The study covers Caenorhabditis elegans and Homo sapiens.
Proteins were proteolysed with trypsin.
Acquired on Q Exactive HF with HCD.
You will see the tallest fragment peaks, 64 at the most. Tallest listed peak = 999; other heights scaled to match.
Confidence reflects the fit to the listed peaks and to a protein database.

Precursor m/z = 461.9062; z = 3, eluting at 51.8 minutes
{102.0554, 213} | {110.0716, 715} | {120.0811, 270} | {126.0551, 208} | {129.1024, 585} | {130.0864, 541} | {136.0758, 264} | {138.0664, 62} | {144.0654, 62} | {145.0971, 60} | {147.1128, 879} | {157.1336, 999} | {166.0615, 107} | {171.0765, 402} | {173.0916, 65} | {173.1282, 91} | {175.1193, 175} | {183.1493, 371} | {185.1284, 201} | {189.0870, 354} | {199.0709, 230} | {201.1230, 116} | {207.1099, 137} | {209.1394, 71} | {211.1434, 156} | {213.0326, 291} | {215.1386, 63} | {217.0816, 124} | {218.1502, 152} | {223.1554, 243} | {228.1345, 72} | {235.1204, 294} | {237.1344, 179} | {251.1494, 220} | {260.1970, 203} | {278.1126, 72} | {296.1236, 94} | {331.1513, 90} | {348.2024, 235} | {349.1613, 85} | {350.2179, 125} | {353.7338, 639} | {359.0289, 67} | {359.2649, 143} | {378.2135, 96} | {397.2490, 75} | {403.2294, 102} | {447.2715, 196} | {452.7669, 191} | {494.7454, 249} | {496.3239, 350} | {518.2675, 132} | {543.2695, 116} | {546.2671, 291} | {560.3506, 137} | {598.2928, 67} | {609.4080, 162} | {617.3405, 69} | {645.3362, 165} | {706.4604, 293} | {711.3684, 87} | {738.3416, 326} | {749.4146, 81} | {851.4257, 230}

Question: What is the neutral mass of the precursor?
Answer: Mass (neutral) 1382.697 Da, computed as (m/z − 1.00728) × 3.

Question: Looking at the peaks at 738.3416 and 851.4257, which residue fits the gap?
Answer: Difference 113.0841, in line with leucine or isoleucine (L/I) (residue mass 113.0841).

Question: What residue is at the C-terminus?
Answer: Lysine, K.

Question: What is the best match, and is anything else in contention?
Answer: ALNPHIGYDNAAK
Reliability: 99%
Alternative assignments: n/a

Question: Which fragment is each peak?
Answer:
147.1128: y1 +K
218.1502: y2 +A
145.0971: y3++ +A
403.2294: y4 +N
738.3416: y7 +GYD
851.4257: y8 +I
494.7454: y9++ +H
543.2695: y10++ +P
185.1284: b2 +AL
129.1024: y1-H2O
130.0864: y1-NH3
201.1230: y2-NH3
378.2135: b4-H2O
157.1336: a2
348.2024: int(PHI)
349.1613: int(NPH)
110.0716: imm(H)
136.0758: imm(Y)

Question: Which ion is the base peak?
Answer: m/z 157.1336 is assigned as a2, that is, the first 2 residues (AL), charge 1+, minus CO.

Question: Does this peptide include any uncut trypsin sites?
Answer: Zero.

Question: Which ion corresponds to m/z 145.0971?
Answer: mz=145.0971; ion=y3++; description=the last 3 residues (AAK), charge 2+